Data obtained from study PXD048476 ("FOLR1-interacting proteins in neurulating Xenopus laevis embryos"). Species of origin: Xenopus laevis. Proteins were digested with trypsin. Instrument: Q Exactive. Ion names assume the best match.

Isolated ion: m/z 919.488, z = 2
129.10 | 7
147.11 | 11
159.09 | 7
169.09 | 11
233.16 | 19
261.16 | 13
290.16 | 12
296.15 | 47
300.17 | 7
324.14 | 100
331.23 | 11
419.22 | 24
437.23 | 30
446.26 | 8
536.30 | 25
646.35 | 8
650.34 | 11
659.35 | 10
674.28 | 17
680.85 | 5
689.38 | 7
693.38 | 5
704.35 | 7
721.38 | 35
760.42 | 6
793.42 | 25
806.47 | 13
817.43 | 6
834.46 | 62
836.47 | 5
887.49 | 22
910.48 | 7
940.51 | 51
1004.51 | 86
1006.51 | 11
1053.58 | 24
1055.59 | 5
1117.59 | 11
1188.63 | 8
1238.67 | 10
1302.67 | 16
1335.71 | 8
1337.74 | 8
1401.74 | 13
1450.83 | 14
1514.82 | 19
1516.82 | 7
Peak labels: 147.11 y1 | 331.23 y3 | 446.26 y4 | 689.38 y7 | 760.42 y8 | 1004.51 y10 | 1117.59 y11 | 1188.63 y12 | 1302.67 y13 | 1401.74 y14 | 1514.82 y15 | 324.14 b2 | 437.23 b3 | 536.30 b4 | 650.34 b5 | 721.38 b6 | 834.46 b7 | 129.10 y1-H2O | 940.51 y10-CH4SO | 1238.67 y13-CH4SO | 1337.74 y14-CH4SO | 1450.83 y15-CH4SO | 419.22 b3-H2O | 704.35 b6-NH3 | 817.43 b7-NH3 | 296.15 a2 | 693.38 a6 | 806.47 a7 | 887.49 precursor-CH4SO++ | 910.48 precursor-H2O++ | 300.17 internal WL | 159.09 Imm-W
Top candidate: HWLVNAIPM(ox)AGSVDALK [confident, 99%]
PTMs: oxidation on M9; Formula: C83H132N22O23S; Calculated mass: 1836.9556 Da; Bonds covered: 11 of 16; Neutral mass: 1836.961 Da; Residues the ladder does not order: H1-W2, P8-M9, G11-V13, A15-L16